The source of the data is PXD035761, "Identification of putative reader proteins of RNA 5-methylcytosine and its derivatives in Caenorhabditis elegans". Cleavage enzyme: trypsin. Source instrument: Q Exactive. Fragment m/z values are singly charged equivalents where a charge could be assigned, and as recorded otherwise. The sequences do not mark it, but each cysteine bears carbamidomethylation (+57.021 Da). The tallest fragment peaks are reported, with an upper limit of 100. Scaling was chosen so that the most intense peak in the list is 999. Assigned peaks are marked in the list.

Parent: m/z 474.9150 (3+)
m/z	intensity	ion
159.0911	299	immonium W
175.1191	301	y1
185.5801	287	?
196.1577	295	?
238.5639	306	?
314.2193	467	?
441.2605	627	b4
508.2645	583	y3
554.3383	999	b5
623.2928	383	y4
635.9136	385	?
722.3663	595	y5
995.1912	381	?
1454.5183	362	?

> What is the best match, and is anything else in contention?
  RIGNLM[Oxidation]VDWFR, 0.99